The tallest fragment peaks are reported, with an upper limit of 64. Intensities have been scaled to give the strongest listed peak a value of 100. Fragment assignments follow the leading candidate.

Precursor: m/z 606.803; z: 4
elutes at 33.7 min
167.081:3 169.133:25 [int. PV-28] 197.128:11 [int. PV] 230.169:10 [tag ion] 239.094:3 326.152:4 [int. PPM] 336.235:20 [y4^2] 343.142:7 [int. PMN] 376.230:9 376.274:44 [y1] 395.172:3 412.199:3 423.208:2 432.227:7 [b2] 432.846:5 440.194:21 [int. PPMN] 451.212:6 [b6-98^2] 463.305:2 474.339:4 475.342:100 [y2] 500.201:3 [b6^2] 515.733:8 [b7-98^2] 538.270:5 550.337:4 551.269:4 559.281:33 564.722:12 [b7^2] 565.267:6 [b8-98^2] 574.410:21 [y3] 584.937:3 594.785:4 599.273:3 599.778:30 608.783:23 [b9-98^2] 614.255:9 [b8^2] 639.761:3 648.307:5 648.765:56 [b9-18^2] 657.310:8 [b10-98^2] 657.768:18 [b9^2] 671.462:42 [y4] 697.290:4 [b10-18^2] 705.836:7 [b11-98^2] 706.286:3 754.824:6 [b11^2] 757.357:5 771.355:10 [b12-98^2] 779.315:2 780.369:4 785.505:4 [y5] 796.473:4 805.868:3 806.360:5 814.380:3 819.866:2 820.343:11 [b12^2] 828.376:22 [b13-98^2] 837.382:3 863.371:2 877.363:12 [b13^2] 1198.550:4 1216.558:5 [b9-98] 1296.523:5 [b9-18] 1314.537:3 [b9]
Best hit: (+229.16)-SDS(+79.97)REDEVSPPMNPVVK(+229.16)
Reliability: probable
Chemical formula: C94[13C]8H169N24[15N]2O37PS
Calculated mass: 2423.1809 Da
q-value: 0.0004
Observed mass: 2423.183 Da
Residues the ladder does not order: S1-D2, S3-D6

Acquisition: Biological source: Danio rerio. Recorded for this sample: material: liver; extract: IMAC phosphopeptide enrichment; tmt mix: wild type and elovl6 knockout livers. Digestion was done with trypsin. Fragmentation by HCD; spectra measured on Q Exactive Plus.